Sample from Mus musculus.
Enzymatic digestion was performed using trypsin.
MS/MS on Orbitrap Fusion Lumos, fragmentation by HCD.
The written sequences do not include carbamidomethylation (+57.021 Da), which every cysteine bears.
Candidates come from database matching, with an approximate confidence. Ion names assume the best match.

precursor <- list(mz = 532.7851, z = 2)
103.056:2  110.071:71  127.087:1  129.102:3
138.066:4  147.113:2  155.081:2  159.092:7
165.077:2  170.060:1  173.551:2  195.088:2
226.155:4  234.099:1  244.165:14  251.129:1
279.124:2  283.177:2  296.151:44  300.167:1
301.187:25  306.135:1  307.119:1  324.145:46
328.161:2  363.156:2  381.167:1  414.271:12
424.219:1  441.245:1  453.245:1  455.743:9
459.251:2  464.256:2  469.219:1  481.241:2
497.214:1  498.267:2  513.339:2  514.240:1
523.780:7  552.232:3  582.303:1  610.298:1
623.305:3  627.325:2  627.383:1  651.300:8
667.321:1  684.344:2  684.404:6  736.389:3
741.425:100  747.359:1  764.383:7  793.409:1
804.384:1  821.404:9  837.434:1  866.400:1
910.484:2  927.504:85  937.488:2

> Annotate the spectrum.
y1 +K 147.11; y2 +P 244.17; y3 +G 301.19; y4 +L 414.27; y5 +V 513.34; y6 +N 627.38; y7 +G 684.40; y8 +G 741.43; y9 +W 927.50; y9(2+) 464.26; b2 +HW 324.15; b3 +G 381.17; b5 +GN 552.23; b6 +V 651.30; b7 +L 764.38; b8 +G 821.40; y1-H2O 129.10; y2-H2O 226.16; y3-H2O 283.18; y9-NH3 910.48; y9-NH3(2+) 455.74; b2-H2O 306.14; b3-H2O 363.16; b7-NH3 747.36; b8-NH3 804.38; a2 296.15; a6 623.31; a7 736.39; a8 793.41; parent-H2O(2+) 523.78; int GP-CO 127.09; int GP 155.08; int GGNV 328.16; imm H 110.07; imm W 159.09

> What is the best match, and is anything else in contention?
HWGGNVLGPK
Match confidence: 99%

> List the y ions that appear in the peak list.
y1, y2, y3, y4, y5, y6, y7, y8 and y9.